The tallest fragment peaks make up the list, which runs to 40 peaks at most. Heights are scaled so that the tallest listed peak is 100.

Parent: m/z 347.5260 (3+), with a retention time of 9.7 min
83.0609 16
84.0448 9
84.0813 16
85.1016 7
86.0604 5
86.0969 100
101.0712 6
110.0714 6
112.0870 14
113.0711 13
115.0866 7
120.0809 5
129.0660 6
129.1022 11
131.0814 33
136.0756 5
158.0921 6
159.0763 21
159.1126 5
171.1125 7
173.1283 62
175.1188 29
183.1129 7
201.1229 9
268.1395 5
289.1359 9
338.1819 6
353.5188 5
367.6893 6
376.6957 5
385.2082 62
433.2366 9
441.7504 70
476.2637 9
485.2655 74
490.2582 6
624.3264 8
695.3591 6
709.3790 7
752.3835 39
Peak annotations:
- imm(L/I), 86.0969
- GA-CO internal, 101.0712
- imm(R-NH3), 112.0870
- imm(F), 120.0809
- GA internal, 129.0660
- a2, 131.0814
- imm(Y), 136.0756
- y1-NH3, 158.0921
- b2, 159.0763
- LG internal, 171.1125
- SL-CO internal, 173.1283
- y1, 175.1188
- SL-H2O internal, 183.1129
- SL internal, 201.1229
- y2, 338.1819
- y6-NH3 2+, 376.6957
- y6 2+, 385.2082
- y7-NH3 2+, 433.2366
- y7 2+, 441.7504
- y8-H2O 2+, 476.2637
- y8 2+, 485.2655
- y4-NH3, 624.3264
- y5-NH3, 695.3591
- y6-NH3, 752.3835
Best candidate: ASLGARFYR
How sure: 0.99
Could also be: none close
Modifications: none
Error: -0.1 ppm
Share of listed intensity explained: 82%
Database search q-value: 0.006
Measured neutral mass: 1039.556 Da
Residues the ladder does not order: G4-F7

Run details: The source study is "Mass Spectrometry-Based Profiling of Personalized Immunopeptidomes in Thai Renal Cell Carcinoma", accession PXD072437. This one is from Homo sapiens. Experimental condition: material: kidney tumour tissue; clinical group: renal cell carcinoma; extract: HLA class I immunopeptides (W6/32 immunoprecipitation); fraction: 1. These peptides were analyzed without prior protease digestion. The instrument used was Q Exactive HF.